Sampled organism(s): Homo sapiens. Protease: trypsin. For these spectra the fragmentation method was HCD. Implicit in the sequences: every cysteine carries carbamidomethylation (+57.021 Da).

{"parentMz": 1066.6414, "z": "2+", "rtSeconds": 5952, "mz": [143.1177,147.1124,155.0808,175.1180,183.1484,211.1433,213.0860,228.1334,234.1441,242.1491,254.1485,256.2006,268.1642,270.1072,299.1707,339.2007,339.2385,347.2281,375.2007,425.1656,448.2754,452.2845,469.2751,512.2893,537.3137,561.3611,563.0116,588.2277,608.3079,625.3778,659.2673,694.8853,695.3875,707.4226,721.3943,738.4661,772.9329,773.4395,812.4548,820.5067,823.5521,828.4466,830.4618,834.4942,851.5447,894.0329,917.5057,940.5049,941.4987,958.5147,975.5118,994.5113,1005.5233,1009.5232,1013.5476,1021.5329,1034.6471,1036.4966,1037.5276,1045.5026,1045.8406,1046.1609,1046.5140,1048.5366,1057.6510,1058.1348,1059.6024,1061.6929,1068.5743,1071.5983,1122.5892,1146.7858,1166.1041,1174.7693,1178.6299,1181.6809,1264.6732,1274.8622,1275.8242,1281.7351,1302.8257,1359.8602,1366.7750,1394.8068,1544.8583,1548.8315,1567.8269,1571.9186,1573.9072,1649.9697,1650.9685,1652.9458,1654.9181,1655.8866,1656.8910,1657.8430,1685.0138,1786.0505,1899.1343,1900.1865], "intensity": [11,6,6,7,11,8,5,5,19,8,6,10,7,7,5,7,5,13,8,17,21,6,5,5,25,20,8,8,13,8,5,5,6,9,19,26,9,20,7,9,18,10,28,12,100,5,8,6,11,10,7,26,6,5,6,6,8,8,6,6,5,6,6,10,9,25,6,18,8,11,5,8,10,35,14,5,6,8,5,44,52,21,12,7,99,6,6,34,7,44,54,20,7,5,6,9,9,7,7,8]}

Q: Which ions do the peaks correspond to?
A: 147.1124: y1, 234.1441: y2, 347.2281: y3, 448.2754: y4, 561.3611: y5, 773.4395: y7, 830.4618: y8, 958.5147: y9, 1071.5983: y10, 1281.7351: y12, 1394.8068: y13, 512.2893: b4, 625.3778: b5, 738.4661: b6, 851.5447: b7, 1061.6929: b9, 1174.7693: b10, 1302.8257: b11, 1359.8602: b12, 1571.9186: b14, 1685.0138: b15, 1786.0505: b16, 1899.1343: b17, 812.4548: y8-H2O, 940.5049: y9-H2O, 941.4987: y9-NH3, 834.4942: b15-NH3++, 823.5521: a7, 1057.6510: prec-H2O++, 1058.1348: prec-NH3++, 155.0808: internal GP, 183.1484: internal LP-CO, 211.1433: internal LP, 213.0860: internal PD, 228.1334: internal LN, 242.1491: internal QL, 270.1072: internal GPD, 299.1707: internal LQG, 452.2845: internal PLLQ, 469.2751: internal LNQL

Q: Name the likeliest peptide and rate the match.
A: {"RLNQLLLPLLQGPDITLSK": "99%"}